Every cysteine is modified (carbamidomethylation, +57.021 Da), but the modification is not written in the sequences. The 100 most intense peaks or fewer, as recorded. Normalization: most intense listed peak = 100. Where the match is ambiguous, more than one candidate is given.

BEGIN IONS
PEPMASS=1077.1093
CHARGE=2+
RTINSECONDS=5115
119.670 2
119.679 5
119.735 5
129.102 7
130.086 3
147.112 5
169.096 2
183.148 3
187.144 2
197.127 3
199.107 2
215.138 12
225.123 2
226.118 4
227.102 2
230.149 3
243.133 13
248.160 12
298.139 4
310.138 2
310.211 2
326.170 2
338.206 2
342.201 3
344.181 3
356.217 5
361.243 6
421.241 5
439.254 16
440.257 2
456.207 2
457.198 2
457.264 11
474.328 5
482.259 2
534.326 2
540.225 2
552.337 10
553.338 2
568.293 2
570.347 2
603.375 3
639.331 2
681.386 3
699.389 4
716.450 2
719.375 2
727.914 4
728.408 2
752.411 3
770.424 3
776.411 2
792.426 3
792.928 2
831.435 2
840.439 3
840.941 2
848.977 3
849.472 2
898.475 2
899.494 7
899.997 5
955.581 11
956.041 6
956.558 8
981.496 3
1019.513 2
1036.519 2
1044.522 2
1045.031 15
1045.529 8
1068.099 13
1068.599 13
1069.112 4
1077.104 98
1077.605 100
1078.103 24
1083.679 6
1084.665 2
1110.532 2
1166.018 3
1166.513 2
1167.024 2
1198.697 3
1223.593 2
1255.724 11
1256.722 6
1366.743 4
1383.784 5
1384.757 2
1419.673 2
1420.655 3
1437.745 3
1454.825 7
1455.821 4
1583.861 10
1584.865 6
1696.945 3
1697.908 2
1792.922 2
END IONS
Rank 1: EILTIEAQGDKPAALELLTK
Confidence in the match: confident
Elemental formula: C96H165N23O32
Monoisotopic mass: 2152.1991 Da
Explained intensity: 80%
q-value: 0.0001
Observed mass: 2152.204 Da
Residues the ladder does not order: E1-I2, P12-A14
Interpreted peaks: y1-H2O 129.102, y1-NH3 130.086, y1 147.112, int PA 169.096, a2 215.138, b2-H2O 225.123, y2-H2O 230.149, b2 243.133, y2 248.160, int TIE-H2O 326.170, b3-H2O 338.206, int TIE 344.181, b3 356.217, y3 361.243, b4-H2O 439.254, b4-H2O iso1 440.257, b4 457.264, y4 474.328, int PAALE 482.259, b5-H2O 552.337, b5-H2O iso1 553.338, b5 570.347, y5 603.375, b12-H2O++ 639.331, b6-H2O 681.386, b6 699.389, y6 716.450, b14++ 719.375, y14++ 727.914, b7-H2O 752.411, b7 770.424, y15++ 792.426, y15++ iso1 792.928, b16-H2O++ 831.435, b16++ 840.439, b16++ iso1 840.941, y16++ 848.977, y16++ iso1 849.472, b8 898.475, y17++ 899.494, y17++ iso1 899.997, y9 955.581, y18++ 956.041, precursor-H2O++ 1068.099, precursor-H2O++ iso1 1068.599, precursor++ 1077.104, precursor++ iso1 1077.605, precursor++ iso2 1078.103, y10 1083.679, y11 1198.697, y12 1255.724, y12 iso1 1256.722, y13 1383.784, b14 1437.745, y14 1454.825, y14 iso1 1455.821, y15 1583.861, y15 iso1 1584.865, y16 1696.945

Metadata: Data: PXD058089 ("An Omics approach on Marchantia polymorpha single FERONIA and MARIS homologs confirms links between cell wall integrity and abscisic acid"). The sample derives from Marchantia polymorpha. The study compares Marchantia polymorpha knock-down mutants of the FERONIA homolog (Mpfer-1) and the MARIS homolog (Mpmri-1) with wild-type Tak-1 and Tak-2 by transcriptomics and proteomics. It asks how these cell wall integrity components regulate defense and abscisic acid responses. Experimental condition: run type: fraction series; material: thallus with rhizoids; pooled conditions: Tak-1, Tak-2, Mpfer-1, Mpmri-1; extract: strong cation exchange fractionation; fraction: SCX fraction 7. The proteins underwent trypsin digestion. Peptides were fragmented with HCD and the spectra were recorded on Q Exactive Plus.